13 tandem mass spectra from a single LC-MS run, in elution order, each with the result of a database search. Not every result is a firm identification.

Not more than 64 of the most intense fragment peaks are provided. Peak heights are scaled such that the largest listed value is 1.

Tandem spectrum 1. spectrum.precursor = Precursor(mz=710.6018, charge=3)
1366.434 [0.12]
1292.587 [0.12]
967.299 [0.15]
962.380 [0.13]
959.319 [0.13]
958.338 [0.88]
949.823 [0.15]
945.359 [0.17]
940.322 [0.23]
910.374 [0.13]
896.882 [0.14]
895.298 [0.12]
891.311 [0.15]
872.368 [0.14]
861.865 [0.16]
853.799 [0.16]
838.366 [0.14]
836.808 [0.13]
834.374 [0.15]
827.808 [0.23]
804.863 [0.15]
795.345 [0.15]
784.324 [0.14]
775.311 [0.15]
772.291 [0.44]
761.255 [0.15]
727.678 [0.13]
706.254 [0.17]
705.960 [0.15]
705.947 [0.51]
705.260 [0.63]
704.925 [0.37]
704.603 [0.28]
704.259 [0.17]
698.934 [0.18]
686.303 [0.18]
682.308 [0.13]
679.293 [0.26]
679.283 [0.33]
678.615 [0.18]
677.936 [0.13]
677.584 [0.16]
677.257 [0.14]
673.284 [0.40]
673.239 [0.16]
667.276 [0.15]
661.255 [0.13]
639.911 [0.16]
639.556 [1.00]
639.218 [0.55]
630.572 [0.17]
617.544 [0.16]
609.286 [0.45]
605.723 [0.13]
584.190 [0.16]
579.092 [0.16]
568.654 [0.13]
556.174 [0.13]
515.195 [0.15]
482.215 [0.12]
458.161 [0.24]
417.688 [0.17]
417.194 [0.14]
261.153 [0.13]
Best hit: TLY(+79.97)EHY(+79.97)SGGESHNSSSSK - high
Mods: phosphorylation on Y3 and phosphorylation on Y6; Monoisotopic mass: 2128.7776 Da; Bonds covered: 7 of 17; Source protein: Dual specificity protein kinase TTK (TTK, P33981); Protein positions: 831-848
Labelled peaks: 417.194 [y8++] | 458.161 [b3] | 556.174 [b8++] | 609.286 [y6] | 639.218 [y16+++] | 639.556 [y16+++ M+1] | 677.936 [precursor-H3PO4+++] | 704.603 [precursor-H2O+++] | 704.925 [precursor-NH3+++] | 705.260 [precursor-NH3+++ M+1] | 706.254 [b5-H2O] | 761.255 [b12++] | 772.291 [y14++] | 827.808 [y15-H2O++] | 836.808 [y15++] | 940.322 [b16-NH3++] | 949.823 [y16-NH3++] | 958.338 [y16++] | 967.299 [b6] | 1366.434 [b11-H2O]

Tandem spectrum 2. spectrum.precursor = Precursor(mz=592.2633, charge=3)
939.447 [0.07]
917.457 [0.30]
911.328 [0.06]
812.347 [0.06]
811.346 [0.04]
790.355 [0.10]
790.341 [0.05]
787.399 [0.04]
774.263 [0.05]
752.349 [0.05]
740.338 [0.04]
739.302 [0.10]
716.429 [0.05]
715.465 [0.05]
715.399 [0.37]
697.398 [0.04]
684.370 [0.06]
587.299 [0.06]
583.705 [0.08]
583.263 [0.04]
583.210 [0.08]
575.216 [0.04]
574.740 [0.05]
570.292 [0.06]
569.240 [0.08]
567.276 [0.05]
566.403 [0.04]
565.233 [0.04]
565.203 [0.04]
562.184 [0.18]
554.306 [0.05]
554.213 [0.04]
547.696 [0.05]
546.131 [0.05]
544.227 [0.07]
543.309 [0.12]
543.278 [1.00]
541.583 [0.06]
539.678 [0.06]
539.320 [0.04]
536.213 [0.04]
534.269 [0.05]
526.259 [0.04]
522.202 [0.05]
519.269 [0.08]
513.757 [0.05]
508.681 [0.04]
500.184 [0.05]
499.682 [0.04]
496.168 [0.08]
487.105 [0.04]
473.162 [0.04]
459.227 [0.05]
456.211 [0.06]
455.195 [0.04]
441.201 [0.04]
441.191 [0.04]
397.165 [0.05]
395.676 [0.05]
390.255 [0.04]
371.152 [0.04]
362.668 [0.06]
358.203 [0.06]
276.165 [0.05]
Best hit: AHSPAEGASVESSS(+79.97)PGPK - low; AHSPAEGASVES(+79.97)SSPGPK - very low
Labelled peaks for the first candidate: 395.676 [b9-H2O++] | 565.233 [y5] | 739.302 [y7] | 790.341 [b9-H2O]

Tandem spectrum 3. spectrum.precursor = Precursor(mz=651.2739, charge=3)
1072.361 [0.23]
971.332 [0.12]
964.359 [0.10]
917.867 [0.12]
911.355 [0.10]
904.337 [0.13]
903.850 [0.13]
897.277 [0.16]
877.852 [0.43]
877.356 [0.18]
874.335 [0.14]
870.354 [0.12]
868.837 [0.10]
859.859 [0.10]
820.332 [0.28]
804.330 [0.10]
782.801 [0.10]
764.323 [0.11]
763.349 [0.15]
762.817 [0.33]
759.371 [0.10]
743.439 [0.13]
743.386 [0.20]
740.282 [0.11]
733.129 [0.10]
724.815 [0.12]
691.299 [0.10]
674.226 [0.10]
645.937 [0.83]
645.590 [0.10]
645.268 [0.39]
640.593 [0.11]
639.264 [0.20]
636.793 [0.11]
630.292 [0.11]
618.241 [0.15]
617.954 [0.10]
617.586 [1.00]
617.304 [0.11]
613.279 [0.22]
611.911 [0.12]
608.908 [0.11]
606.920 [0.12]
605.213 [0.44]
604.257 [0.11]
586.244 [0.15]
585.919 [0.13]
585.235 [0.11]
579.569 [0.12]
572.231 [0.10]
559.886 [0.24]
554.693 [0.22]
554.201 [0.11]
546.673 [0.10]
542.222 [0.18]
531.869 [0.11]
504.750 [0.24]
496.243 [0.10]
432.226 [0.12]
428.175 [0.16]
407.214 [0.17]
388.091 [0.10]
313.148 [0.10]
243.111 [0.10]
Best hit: TPNDGSY(+79.97)EQHISHMQK - very high
Mods: phosphorylation on Y7; Monoisotopic mass: 1950.7931 Da; Bonds covered: 9 of 15; Source protein: C2 domain-containing protein 5 (C2CD5, Q86YS7); Protein positions: 601-616
Labelled peaks: 313.148 [b3] | 388.091 [int. GSY(+79.97)] | 428.175 [b4] | 496.243 [y8-NH3++] | 504.750 [y8++] | 572.231 [b6] | 585.235 [y14+++] | 605.213 [b10++] | 613.279 [y5-NH3] | 617.586 [y15+++] | 630.292 [y5] | 645.268 [precursor-H2O+++] | 645.590 [precursor-NH3+++] | 743.386 [y6] | 762.817 [y12++] | 820.332 [y13++] | 868.837 [y14-NH3++] | 877.356 [y14++] | 1072.361 [b9]

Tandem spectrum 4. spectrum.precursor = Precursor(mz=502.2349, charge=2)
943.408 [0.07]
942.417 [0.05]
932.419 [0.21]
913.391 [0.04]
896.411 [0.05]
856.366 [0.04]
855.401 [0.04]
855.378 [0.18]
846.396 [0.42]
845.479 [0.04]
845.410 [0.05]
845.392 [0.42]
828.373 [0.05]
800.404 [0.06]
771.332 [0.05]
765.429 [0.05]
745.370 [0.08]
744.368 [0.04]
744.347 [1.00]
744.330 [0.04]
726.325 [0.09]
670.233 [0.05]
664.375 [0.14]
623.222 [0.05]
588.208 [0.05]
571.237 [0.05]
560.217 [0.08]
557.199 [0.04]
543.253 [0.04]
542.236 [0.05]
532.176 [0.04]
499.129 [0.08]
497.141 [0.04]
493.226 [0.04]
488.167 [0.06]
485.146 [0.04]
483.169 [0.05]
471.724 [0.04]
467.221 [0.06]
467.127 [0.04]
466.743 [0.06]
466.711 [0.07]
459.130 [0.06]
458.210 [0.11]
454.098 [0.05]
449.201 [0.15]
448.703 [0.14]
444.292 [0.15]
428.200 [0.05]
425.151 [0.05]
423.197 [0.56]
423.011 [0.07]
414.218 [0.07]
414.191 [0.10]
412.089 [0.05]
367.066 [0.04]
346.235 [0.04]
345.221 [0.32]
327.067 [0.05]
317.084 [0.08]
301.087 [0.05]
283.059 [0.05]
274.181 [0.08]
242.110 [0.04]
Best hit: ASTY(+79.97)GVAVR - very high
Mods: phosphorylation on Y4; Monoisotopic mass: 1002.4536 Da; Bonds covered: 6 of 8; Source protein: Cingulin (CGN, Q9P2M7); Protein positions: 48-56
Labelled peaks: 242.110 [b3-H2O] | 274.181 [y2] | 345.221 [y3] | 414.191 [y7-H2O++] | 423.197 [y7++] | 444.292 [y4] | 458.210 [y8-NH3++] | 466.711 [y8++] | 485.146 [b4-H2O] | 493.226 [precursor-H2O++] | 744.347 [y6] | 828.373 [y7-NH3] | 845.392 [y7] | 846.396 [y7 M+1] | 932.419 [y8]

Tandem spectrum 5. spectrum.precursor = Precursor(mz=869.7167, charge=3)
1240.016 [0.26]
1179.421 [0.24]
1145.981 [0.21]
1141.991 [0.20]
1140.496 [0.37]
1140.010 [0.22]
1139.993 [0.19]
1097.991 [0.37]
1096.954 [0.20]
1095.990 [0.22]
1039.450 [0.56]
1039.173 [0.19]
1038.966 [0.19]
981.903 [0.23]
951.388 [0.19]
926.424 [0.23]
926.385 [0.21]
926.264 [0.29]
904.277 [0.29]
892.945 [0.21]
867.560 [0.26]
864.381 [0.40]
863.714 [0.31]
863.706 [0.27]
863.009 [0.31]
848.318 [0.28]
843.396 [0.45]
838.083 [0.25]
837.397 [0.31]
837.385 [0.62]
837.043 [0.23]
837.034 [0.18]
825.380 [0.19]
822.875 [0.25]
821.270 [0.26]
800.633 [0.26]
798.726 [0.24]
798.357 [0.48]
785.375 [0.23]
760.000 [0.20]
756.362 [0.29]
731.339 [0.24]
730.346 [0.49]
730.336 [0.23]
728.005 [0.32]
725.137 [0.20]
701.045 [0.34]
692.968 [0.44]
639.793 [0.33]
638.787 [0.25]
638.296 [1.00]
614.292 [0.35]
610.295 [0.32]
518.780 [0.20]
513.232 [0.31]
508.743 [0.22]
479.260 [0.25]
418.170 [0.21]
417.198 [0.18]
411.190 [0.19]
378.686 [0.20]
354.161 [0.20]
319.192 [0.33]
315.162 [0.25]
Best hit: DTLSNPQS(+79.97)PQPSPY(+79.97)NSPKPQHK - low; DTLSNPQSPQPS(+79.97)PY(+79.97)NSPKPQHK - very low; DTLSNPQS(+79.97)PQPSPYNS(+79.97)PKPQHK - very low; DTLSNPQSPQPS(+79.97)PYNS(+79.97)PKPQHK - very low
Source protein: E3 ubiquitin-protein ligase NEDD4-like (NEDD4L, Q96PU5); Protein positions: 472-493
Labelled peaks for the first candidate: 319.192 [y5++] | 417.198 [b4] | 513.232 [b5-H2O] | 638.296 [y10++] | 730.336 [y12++] | 756.362 [b7] | 785.375 [y13-H2O++] | 825.380 [b8-H3PO4] | 837.043 [precursor-H3PO4+++] | 863.714 [precursor-H2O+++] | 926.385 [y15++] | 981.903 [y16-NH3++] | 1038.966 [y17++] | 1095.990 [y18++]

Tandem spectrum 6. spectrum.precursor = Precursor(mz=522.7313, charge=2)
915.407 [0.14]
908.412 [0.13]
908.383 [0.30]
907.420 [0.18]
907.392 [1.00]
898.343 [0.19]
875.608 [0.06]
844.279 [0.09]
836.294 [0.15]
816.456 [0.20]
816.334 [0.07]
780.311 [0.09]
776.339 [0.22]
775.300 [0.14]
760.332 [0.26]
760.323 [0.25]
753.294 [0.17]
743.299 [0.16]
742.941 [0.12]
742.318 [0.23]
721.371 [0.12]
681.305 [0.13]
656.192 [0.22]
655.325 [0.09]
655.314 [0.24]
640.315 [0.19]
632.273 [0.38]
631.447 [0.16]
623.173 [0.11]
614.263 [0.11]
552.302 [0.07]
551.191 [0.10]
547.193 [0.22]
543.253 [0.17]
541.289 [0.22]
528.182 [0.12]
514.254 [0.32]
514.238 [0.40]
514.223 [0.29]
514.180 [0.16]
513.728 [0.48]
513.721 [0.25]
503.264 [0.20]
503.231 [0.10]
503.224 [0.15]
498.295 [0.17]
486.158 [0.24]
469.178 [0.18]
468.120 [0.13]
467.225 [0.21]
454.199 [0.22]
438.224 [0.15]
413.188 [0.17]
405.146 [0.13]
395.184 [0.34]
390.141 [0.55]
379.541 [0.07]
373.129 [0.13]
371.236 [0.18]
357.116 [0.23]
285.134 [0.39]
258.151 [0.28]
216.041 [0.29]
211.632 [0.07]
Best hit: HFQELY(+79.97)K - very high
Mods: phosphorylation on Y6; Monoisotopic mass: 1043.4477 Da; Bonds covered: 6 of 6; Source protein: Protein TASOR 2 (TASOR2, Q5VWN6); Protein positions: 209-215
Labelled peaks: 216.041 [immonium Y(ph)] | 285.134 [b2] | 390.141 [y2] | 395.184 [b3-H2O] | 413.188 [b3] | 454.199 [y6++] | 486.158 [int. ELY(+79.97)] | 503.224 [y3] | 513.728 [precursor-H2O++] | 614.263 [y4-H2O] | 632.273 [y4] | 655.325 [b5] | 742.318 [y5-H2O] | 743.299 [y5-NH3] | 760.323 [y5] | 898.343 [b6] | 907.392 [y6]

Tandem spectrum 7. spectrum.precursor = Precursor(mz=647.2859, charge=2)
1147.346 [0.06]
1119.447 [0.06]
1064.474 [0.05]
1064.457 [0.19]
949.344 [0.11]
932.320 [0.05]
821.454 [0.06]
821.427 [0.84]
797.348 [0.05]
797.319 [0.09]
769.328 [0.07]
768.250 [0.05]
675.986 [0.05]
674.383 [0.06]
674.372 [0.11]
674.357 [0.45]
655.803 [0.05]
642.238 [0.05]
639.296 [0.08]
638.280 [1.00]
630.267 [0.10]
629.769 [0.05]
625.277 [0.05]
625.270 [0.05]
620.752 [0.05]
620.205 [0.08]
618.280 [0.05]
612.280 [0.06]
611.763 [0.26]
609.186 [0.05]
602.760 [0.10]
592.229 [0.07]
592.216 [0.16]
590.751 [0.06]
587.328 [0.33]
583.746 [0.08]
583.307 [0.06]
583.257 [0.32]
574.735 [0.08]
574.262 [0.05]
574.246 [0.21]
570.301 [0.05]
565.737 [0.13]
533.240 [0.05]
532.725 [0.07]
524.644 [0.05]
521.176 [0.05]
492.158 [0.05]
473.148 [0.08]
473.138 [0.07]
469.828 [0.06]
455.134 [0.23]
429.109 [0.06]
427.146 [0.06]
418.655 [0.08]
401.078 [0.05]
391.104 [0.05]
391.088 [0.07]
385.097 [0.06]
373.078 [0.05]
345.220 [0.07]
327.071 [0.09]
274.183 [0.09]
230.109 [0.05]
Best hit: AGTY(+79.97)FSNQAVR - very high
Mods: phosphorylation on Y4; Monoisotopic mass: 1292.5551 Da; Bonds covered: 9 of 10; Source protein: Protein RRP5 homolog (PDCD11, Q14690); Protein positions: 318-328
Labelled peaks: 274.183 [y2] | 345.220 [y3] | 391.104 [int. Y(+79.97)F] | 455.134 [b4-H2O] | 473.138 [b4] | 532.725 [y8++] | 570.301 [y5-NH3] | 574.246 [y9-H2O++] | 574.735 [y9-NH3++] | 583.257 [y9++] | 587.328 [y5] | 592.216 [a5] | 602.760 [y10-H2O++] | 611.763 [y10++] | 620.205 [b5] | 638.280 [precursor-H2O++] | 674.357 [y6] | 821.427 [y7] | 932.320 [b8-NH3] | 949.344 [b8] | 1064.457 [y8] | 1119.447 [b10]

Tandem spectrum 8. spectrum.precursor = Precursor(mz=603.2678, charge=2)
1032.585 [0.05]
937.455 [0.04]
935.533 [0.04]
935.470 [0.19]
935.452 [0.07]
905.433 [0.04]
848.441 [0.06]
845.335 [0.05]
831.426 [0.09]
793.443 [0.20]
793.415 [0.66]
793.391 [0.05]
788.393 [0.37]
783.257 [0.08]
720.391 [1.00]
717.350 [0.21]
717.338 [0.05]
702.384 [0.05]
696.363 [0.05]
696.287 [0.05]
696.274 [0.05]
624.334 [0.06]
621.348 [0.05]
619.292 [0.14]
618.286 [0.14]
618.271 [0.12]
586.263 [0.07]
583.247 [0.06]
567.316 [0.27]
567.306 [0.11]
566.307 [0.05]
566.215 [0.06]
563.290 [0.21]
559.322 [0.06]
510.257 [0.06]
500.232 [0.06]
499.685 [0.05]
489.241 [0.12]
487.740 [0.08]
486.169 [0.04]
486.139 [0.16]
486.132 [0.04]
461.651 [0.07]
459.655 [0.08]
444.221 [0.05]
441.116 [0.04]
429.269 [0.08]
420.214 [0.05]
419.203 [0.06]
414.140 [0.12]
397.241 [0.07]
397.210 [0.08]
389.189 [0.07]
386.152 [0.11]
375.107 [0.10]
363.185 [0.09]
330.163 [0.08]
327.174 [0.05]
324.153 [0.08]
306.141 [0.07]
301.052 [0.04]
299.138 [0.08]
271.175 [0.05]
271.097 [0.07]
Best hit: Y(+79.97)GGQPLFSEK - high
Mods: phosphorylation on Y1; Monoisotopic mass: 1204.5166 Da; Bonds covered: 4 of 9; Source protein: Heterogeneous nuclear ribonucleoprotein U-like protein 2 (HNRNPUL2, Q1KMD3); Protein positions: 264-273
Labelled peaks: 363.185 [y3] | 486.139 [b4] | 510.257 [y4] | 696.274 [b6] | 702.384 [y6-H2O] | 720.391 [y6] | 831.426 [y7-NH3] | 848.441 [y7]

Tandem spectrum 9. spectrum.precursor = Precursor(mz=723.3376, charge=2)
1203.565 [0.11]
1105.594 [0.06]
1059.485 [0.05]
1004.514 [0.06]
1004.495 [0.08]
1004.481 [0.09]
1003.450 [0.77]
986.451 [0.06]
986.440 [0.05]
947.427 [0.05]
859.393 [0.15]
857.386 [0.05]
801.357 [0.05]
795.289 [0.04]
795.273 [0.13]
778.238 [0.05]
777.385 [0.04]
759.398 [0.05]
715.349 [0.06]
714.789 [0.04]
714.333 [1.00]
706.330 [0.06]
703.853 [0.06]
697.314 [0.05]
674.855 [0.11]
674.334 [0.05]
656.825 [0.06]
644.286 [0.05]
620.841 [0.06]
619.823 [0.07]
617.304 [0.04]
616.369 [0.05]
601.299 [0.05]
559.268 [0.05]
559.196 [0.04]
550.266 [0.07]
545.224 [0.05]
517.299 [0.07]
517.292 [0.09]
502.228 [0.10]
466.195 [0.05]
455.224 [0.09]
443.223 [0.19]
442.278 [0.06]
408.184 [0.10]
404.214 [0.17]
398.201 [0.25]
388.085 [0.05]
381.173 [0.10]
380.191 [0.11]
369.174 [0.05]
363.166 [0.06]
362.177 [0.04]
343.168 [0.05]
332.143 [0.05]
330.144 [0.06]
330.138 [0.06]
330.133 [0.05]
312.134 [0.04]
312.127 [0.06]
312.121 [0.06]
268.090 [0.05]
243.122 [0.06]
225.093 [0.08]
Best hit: QNSIGSY(+79.97)VLQEK - high
Mods: phosphorylation on Y7; Monoisotopic mass: 1444.6599 Da; Bonds covered: 7 of 11; Source protein: ZZ-type zinc finger-containing protein 3 (ZZZ3, Q8IYH5); Protein positions: 226-237
Labelled peaks: 312.134 [b3-H2O] | 330.138 [b3] | 404.214 [y3] | 443.223 [b4] | 502.228 [y8++] | 517.299 [y4] | 550.266 [y9-NH3++] | 616.369 [y5] | 714.333 [precursor-H2O++] | 859.393 [y6] | 986.440 [y8-NH3] | 1003.450 [y8] | 1203.565 [y10]

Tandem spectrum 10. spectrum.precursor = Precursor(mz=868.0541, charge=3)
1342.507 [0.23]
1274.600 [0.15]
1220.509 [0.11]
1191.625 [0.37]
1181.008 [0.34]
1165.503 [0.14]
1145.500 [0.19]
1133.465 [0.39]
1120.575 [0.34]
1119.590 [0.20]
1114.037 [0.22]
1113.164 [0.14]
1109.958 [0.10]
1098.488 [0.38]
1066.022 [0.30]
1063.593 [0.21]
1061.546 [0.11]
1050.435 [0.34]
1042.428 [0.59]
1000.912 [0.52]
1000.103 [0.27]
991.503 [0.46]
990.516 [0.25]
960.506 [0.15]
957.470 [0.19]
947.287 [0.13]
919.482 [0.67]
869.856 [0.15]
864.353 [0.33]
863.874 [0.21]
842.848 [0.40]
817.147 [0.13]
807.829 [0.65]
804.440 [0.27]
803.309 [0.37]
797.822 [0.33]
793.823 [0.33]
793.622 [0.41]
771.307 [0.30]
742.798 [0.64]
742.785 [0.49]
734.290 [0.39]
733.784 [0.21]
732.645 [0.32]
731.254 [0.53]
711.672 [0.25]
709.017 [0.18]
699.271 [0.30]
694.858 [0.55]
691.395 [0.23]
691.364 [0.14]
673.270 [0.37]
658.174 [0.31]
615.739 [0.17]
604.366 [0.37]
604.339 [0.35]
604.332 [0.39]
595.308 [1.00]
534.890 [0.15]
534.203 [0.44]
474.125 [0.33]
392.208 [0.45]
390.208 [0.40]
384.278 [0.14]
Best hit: TEY(+79.97)FAQHEQGAAAGAADISTLDQK - high; T(+79.97)EYFAQHEQGAAAGAADISTLDQK - very low
Mods: phosphorylation on Y3; Monoisotopic mass: 2601.1384 Da; Bonds covered: 12 of 23; Source protein: HAUS augmin-like complex subunit 7 (HAUS7, Q99871); Protein positions: 234-257
Labelled peaks for the first candidate: 474.125 [b3] | 595.308 [y12++] | 604.332 [y5] | 691.364 [y6] | 694.858 [y15++] | 733.784 [b13-H2O++] | 734.290 [b13-NH3++] | 742.798 [b13++] | 771.307 [b14++] | 797.822 [b15-H2O++] | 804.440 [y7] | 919.482 [y8] | 990.516 [y9] | 1050.435 [b20++] | 1061.546 [y10] | 1098.488 [b21-NH3++] | 1342.507 [b11]

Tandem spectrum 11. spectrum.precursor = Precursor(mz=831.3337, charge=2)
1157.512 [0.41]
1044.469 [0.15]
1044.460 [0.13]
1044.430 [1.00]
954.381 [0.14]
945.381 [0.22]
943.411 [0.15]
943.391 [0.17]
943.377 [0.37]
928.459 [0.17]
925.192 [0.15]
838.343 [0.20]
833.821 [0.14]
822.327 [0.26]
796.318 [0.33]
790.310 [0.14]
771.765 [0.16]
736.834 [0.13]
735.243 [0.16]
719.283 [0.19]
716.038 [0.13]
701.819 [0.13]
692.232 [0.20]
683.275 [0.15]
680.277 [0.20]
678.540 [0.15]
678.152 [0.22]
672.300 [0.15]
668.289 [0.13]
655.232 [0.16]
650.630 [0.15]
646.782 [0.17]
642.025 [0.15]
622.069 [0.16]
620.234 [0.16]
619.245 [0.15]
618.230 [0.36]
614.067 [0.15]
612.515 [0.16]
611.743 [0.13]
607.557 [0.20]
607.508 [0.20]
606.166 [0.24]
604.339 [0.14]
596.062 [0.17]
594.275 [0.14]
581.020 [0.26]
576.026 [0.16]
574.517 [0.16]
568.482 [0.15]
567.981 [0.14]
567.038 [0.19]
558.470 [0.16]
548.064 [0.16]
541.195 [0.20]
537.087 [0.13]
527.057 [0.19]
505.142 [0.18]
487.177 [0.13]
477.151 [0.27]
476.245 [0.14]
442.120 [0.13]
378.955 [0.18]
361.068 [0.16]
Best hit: GY(+79.97)GFITFSDSEC(+57.02)AK - high
Mods: phosphorylation on Y2 and carbamidomethylation on C12; Monoisotopic mass: 1660.6480 Da; Bonds covered: 4 of 13; Source protein: RNA-binding protein 39 (RBM39, Q14498); Protein positions: 292-305
Labelled peaks: 477.151 [a4] | 505.142 [b4] | 618.230 [b5] | 672.300 [y12-H2O++] | 719.283 [b6] | 796.318 [y7] | 822.327 [precursor-H2O++] | 943.377 [y8] | 1044.430 [y9] | 1157.512 [y10]

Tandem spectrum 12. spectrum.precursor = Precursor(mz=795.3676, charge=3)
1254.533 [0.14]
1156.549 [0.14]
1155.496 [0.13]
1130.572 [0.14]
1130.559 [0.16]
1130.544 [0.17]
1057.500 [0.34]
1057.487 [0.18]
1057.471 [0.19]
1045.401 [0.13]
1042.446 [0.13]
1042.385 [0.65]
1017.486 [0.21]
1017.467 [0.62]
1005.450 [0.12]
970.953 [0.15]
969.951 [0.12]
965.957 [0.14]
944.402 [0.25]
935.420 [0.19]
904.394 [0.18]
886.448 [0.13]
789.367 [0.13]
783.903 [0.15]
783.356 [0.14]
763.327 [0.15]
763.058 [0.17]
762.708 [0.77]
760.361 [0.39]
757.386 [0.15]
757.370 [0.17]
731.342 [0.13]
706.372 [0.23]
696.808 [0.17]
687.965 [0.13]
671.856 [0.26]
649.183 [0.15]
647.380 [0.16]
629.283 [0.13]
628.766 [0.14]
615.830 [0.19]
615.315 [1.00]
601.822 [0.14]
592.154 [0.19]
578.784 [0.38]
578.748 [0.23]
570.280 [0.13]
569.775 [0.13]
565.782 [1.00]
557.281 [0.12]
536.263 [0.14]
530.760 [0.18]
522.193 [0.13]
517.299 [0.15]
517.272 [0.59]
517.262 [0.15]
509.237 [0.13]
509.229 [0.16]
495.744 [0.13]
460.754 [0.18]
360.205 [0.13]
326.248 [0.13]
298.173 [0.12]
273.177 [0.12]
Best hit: GRLTPS(+79.97)PDIIVLS(+79.97)DNEASSPR - moderate; GRLT(+79.97)PSPDIIVLS(+79.97)DNEASSPR - very low
Source protein: Transcriptional repressor p66-beta (GATAD2B, Q8WXI9); Protein positions: 117-137
Labelled peaks for the first candidate: 509.237 [b9++] | 517.272 [y5] | 557.281 [b10-NH3++] | 565.782 [b10++] | 578.784 [y11-H3PO4++] | 615.315 [b11++] | 629.283 [y6-NH3] | 671.856 [b12++] | 706.372 [b13-H3PO4++] | 760.361 [y7] | 762.708 [precursor-H3PO4+++] | 789.367 [b7] | 904.394 [b8] | 944.402 [y9-H3PO4] | 969.951 [b17++] | 1017.486 [b9] | 1042.385 [y9] | 1057.487 [y10-H3PO4] | 1130.559 [b10] | 1156.549 [y11-H3PO4] | 1254.533 [y11]

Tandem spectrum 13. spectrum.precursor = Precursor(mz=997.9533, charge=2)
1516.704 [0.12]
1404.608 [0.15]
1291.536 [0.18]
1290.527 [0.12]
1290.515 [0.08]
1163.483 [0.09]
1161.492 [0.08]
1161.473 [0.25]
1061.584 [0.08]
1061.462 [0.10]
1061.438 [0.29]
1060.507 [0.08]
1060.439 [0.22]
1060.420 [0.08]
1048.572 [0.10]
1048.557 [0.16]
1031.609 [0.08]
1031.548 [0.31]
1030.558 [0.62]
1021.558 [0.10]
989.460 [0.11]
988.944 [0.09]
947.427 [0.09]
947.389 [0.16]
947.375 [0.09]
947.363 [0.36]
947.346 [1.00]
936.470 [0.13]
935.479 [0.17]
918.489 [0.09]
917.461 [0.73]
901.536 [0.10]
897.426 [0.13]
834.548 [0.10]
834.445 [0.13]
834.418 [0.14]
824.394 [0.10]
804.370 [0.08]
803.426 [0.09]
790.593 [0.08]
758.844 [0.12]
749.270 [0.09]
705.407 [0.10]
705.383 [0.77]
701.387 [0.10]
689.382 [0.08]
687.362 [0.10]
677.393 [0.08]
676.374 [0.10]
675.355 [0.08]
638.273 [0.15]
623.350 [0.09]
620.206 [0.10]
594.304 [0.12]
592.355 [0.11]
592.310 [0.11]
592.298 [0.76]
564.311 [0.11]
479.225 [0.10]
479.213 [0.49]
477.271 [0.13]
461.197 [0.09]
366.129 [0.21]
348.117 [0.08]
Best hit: DSYLILETLPTEY(+79.97)DSR - high; DSYLILETLPTEYDS(+79.97)R - very low
Mods: phosphorylation on Y13; Monoisotopic mass: 1993.8922 Da; Bonds covered: 8 of 15; Source protein: 26S proteasome regulatory subunit 6A (PSMC3, P17980); Protein positions: 156-171
Labelled peaks for the first candidate: 348.117 [b3-H2O] | 366.129 [b3] | 461.197 [b4-H2O] | 477.271 [int. SYLI] | 479.213 [b4] | 592.298 [b5] | 620.206 [y4] | 687.362 [b6-H2O] | 705.383 [b6] | 758.844 [y12++] | 834.418 [b7] | 917.461 [b8-H2O] | 935.479 [b8] | 947.346 [y7] | 988.944 [precursor-H2O++] | 989.460 [precursor-NH3++] | 1030.558 [b9-H2O] | 1048.557 [b9] | 1060.439 [y8] | 1061.438 [y8 M+1] | 1161.492 [y9] | 1290.527 [y10] | 1291.536 [y10 M+1] | 1516.704 [y12]

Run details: organism=Homo sapiens. Conditions of this sample: strain: HEK293T; material: cell lysate; extract: TiO2 phosphopeptide enrichment. Cleaved with trypsin.